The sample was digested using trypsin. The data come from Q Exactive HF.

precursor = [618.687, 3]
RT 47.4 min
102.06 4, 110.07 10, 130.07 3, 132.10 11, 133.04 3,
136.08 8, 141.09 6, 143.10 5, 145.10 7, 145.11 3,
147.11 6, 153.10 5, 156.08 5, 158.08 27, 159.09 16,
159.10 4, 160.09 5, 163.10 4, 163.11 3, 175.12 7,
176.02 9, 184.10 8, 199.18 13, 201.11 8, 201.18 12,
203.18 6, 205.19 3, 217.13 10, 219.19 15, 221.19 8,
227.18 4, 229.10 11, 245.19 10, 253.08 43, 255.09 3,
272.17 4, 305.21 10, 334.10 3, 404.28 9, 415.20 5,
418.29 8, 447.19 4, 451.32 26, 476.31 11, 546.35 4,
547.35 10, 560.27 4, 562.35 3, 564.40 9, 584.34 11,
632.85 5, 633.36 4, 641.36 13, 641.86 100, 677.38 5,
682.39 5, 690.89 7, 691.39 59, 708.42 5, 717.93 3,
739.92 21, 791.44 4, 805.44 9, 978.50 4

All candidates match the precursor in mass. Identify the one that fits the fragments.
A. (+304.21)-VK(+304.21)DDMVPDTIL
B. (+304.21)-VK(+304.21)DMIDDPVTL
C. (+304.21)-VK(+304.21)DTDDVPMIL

Select C ((+304.21)-VK(+304.21)DTDDVPMIL). Looking at matched b and y ions, we get 5 for A, 3 for B and 9 for C.

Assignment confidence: confident
Identified fragments:
| m/z | ion |
|---|---|
| 132.10 | y1 |
| 227.18 | y2-H2O |
| 245.19 | y2 |
| 404.28 | b1 |
| 476.31 | b3 2+ |
| 584.34 | b5 2+ |
| 632.85 | b6-H2O 2+ |
| 641.86 | b6 2+ |
| 682.39 | b7-H2O 2+ |
| 691.39 | b7 2+ |
| 739.92 | b8 2+ |
| 805.44 | b9 2+ |